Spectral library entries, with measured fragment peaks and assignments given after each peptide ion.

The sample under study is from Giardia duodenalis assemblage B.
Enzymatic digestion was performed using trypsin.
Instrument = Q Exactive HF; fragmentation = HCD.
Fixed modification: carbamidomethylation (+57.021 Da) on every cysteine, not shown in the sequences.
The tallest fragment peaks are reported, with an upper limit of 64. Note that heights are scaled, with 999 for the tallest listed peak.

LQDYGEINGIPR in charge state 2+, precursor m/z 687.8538
[
1133.558[999] = y(10)
855.468[544] = y(8)
242.150[528] = b(2)
131.118[527]
272.171[517] = y(2)
1018.532[440] = y(9)
357.177[363] = b(3)
669.405[271] = y(6)
136.076[267] = immonium Y
225.123[266] = b(2)-NH3
556.320[222] = y(5)
244.093[180] = int(QD)
129.102[164]
175.119[134] = y(1)
442.278[126] = y(4)
1244.588[112] = y(11)-NH3
798.447[102] = y(7)
255.145[80] = y(2)-NH3
308.123[79]
340.149[75] = b(3)-NH3
808.401[74]
208.097[74]
120.081[70]
147.113[67]
101.071[66] = immonium Q
187.071[60] = int(GE)
622.308[58] = y(11)-H2O 2+
110.072[56]
216.830[54]
492.244[52]
214.154[50] = a(2)
130.086[47]
475.222[46]
130.065[46]
197.129[45]
921.485[44]
1115.556[41] = y(10)-H2O
447.152[40]
350.137[38] = int(YGE)
1116.538[38] = y(10)-NH3
539.292[37] = y(5)-NH3
125.946[37]
251.102[36]
198.088[36]
670.396[35]
215.139[35] = int(EI-CO)
254.152[34]
709.335[34]
183.113[34]
722.367[34]
465.163[33] = int(DYGE)
407.156[33] = int(QDY)
228.135[32] = int(IN)
576.193[32]
216.855[32]
302.342[31]
455.192[31]
201.124[30]
213.160[29]
243.133[29] = int(EI)
226.082[29]
385.256[28] = y(3)
227.066[28]
185.129[28]
]
Match probability: 0.99